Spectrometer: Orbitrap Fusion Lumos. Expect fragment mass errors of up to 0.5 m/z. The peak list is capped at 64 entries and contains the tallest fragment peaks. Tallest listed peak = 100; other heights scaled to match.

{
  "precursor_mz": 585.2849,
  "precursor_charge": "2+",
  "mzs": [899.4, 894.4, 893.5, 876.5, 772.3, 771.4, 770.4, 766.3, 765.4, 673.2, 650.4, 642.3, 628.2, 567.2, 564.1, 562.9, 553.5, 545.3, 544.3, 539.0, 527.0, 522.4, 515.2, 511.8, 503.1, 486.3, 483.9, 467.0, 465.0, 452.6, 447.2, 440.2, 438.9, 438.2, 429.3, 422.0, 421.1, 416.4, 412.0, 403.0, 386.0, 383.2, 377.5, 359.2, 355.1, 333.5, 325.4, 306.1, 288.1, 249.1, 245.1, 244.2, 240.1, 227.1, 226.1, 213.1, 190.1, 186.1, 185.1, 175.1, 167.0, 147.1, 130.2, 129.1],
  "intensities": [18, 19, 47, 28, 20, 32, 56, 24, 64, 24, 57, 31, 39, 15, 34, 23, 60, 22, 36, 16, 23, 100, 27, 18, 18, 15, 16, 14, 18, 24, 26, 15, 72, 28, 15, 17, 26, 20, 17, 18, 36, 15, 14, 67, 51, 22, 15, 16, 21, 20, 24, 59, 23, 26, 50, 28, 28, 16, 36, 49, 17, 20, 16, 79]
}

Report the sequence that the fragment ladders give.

Precursor: m/z 585.2849; charge: 2+; neutral mass: 1168.555 Da.

Here is the y series, read from the C-terminus and starting from water plus a proton (19.018):
y1 175.1: +156.1 = R
y2 288.1: +113.0 = L/I
y3 359.2: +71.1 = A
y4 522.4: +163.2 = Y
y5 650.4: +128.0 = K/Q
y6 765.4: +115.0 = D
y7 893.5: +128.1 = K/Q
Final y -> MH+: 276.1 = a gap that could be E + F, or E + M(+15.99), or L/I + Y

These singly charged ions give only part of the sequence: (276.1 Da)(K/Q)D(K/Q)YALR. Any L could be I.

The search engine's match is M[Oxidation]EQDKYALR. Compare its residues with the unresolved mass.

M[Oxidation]E weighs 276.078, for the gap of 276.1.
Total: 1168.555 Da calculated, 1168.555 Da from the precursor.

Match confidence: 99%
Identified fragments: 175.1: y(1), 249.1: a(2), 288.1: y(2), 359.2: y(3), 383.2: y(6)^2, 503.1: b(4)-NH3, 511.8: y(8)^2, 522.4: y(4), 650.4: y(5), 765.4: y(6), 766.3: y(6) 13C, 876.5: y(7)-NH3, 893.5: y(7), 894.4: y(7) 13C